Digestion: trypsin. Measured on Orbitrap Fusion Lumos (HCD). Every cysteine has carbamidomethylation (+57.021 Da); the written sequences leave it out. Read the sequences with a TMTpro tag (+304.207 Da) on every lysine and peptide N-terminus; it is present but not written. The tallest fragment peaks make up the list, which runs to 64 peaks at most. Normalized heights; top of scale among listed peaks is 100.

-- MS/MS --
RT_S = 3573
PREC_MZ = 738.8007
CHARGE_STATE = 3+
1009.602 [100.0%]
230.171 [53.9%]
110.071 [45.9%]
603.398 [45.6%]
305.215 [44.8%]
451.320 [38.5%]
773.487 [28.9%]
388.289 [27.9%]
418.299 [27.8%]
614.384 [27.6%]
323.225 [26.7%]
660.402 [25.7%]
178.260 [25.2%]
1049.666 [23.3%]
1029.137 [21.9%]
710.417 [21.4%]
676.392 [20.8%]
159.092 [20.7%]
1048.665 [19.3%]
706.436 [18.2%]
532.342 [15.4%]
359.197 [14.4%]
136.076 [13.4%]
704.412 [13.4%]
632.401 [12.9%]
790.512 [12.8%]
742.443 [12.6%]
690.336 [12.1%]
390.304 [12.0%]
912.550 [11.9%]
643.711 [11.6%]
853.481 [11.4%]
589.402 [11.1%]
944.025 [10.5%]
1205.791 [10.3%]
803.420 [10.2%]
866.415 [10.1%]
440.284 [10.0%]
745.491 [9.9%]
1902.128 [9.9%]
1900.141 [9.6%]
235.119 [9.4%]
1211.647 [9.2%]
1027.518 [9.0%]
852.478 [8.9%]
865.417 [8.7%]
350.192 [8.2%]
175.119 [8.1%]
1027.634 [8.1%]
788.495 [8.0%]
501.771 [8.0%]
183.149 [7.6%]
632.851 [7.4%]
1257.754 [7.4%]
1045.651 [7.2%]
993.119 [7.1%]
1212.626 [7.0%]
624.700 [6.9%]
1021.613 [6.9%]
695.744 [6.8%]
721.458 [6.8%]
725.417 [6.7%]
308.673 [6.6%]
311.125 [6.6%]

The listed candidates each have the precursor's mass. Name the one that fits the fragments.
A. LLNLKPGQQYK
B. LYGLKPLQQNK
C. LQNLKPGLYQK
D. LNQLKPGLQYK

D - LNQLKPGLQYK. Matches (b and y ions) = 4 for A, 2 for B, 10 for C and 12 for D.

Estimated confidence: 99%
What each peak is: 451.320 y1, 614.384 y2, 742.443 y3, 912.550 y5, 1009.602 y6, 721.458 y7²⁺, 418.299 b1, 532.342 b2, 660.402 b3, 773.487 b4, 1205.791 b5, 603.398 b5²⁺, 725.417 y3-NH3, 390.304 a1, 632.401 a3, 745.491 a4, 788.495 int(NQLK), 136.076 Imm-Y, 305.215 cleaved tag